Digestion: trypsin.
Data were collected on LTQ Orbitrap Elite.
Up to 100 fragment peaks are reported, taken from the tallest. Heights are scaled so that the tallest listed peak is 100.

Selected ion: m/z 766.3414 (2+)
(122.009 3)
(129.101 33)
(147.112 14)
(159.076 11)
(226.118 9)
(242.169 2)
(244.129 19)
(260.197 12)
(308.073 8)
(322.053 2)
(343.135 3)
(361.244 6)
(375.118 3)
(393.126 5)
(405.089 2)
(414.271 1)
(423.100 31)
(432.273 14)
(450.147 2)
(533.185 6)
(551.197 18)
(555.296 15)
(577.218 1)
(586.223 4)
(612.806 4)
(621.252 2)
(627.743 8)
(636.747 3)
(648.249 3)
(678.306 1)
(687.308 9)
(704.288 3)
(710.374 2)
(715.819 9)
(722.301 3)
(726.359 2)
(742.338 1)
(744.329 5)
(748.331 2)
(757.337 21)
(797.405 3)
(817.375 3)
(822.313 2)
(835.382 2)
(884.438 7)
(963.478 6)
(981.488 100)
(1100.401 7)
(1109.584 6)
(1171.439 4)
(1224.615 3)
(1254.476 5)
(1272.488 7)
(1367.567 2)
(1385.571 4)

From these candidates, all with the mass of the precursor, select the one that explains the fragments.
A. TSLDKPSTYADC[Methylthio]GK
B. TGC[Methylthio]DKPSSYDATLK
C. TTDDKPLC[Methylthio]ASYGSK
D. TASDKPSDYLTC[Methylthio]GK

B fits best. The matched b and y ions number 3 for A, 25 for B, 4 for C and 3 for D.

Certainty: 0.99
Peak annotations:
- 129.101: y1-H2O
- 147.112: y1
- 159.076: b2
- 244.129: internal DK
- 260.197: y2
- 308.073: b3
- 322.053: internal GC[Methylthio]D
- 361.244: y3
- 393.126: internal C[Methylthio]DK
- 405.089: b4-H2O
- 414.271: y4-H2O
- 423.100: b4
- 450.147: internal GC[Methylthio]DK
- 533.185: b5-H2O
- 551.197: b5
- 555.296: y10^2
- 577.218: b11-H2O^2
- 586.223: b11^2
- 612.806: y11^2
- 621.252: internal PSSYDA
- 627.743: b12-H2O^2
- 636.747: b12^2
- 648.249: b6
- 678.306: y12-H2O^2
- 687.308: y12^2
- 710.374: y6
- 715.819: y13^2
- 757.337: p-H2O^2
- 797.405: y7
- 822.313: b8
- 884.438: y8
- 963.478: y9-H2O
- 981.488: y9
- 1100.401: b10
- 1109.584: y10
- 1171.439: b11
- 1224.615: y11
- 1254.476: b12-H2O
- 1272.488: b12
- 1367.567: b13-H2O
- 1385.571: b13